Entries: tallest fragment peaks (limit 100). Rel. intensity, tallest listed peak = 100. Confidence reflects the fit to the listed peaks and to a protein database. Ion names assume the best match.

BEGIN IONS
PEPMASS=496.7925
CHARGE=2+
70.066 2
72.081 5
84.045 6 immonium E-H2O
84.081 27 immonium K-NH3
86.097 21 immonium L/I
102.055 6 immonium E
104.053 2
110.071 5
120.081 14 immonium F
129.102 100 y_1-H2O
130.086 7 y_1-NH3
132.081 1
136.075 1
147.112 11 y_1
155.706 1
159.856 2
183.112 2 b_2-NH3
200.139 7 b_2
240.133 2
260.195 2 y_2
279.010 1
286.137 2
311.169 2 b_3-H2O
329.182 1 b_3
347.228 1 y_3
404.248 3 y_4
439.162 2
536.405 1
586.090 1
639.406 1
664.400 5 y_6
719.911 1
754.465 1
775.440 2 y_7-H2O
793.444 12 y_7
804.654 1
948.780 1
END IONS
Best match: AKEFLGSLK (confidence 0.99)
Mods: none
Formula: C46H77N11O13
Calculated mass: 991.5702 Da
Matched intensity: 86%
Bond coverage: 6 of 8
Organism: Homo sapiens

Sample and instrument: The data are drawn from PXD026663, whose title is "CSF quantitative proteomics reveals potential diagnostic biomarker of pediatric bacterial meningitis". Sample from Homo sapiens. Proteolytic enzyme: trypsin. Measured on Q Exactive. The peak lists were processed by MaxQuant, which moves fragments of known charge to their 1+ m/z.